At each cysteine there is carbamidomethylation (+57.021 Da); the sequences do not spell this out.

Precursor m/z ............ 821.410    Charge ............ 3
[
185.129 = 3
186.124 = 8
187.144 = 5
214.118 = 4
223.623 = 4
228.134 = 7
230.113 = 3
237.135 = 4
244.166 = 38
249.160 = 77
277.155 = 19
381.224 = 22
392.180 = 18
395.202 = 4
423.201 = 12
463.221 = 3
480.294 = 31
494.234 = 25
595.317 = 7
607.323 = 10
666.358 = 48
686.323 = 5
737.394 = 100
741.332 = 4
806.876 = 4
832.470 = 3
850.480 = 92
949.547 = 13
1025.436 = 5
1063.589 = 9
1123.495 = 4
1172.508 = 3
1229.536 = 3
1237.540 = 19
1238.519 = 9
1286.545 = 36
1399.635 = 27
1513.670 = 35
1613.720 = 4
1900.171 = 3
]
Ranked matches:
- YIDAYFHDFGGLNVLAADVHPK, probability 0.99
Modified residues: none | Chemical formula: C116H164N28O32 | Monoisotopic mass: 2461.2066 Da | Share of listed intensity explained: 86% | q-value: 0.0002 | Protein: Cysteine--tRNA ligase (cysS-2, A0A060HM12) | Protein's organism: Nitrososphaera viennensis | Order taken from the database: Y1-I2, Y5-D8, P21-K22
Fragment matches:
* 185.129 = internal LA
* 186.124 = internal NV-CO
* 214.118 = internal NV
* 228.134 = internal LN
* 237.135 = internal VH
* 244.166 = y2
* 249.160 = a2
* 277.155 = b2
* 381.224 = y3
* 392.180 = b3
* 423.201 = internal ADVH
* 463.221 = b4
* 480.294 = y4
* 595.317 = y5
* 666.358 = y6
* 737.394 = y7
* 806.876 = b14^2
* 832.470 = y8-H2O
* 850.480 = y8
* 949.547 = y9
* 1025.436 = b8
* 1063.589 = y10
* 1172.508 = b9
* 1229.536 = b10
* 1286.545 = b11
* 1399.635 = b12
* 1513.670 = b13

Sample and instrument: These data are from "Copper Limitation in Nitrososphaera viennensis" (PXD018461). Taxon: Nitrososphaera viennensis EN76. Sample conditions: strain: EN76; material: cells; treatment: copper limitation (TETA chelator); time: 13 days; extract: TRIzol protein extract. The proteins underwent trypsin digestion. Instrument | Q Exactive Plus. These are deconvoluted peaks, so an ion of higher charge, the precursor included, can appear at its 1+ m/z.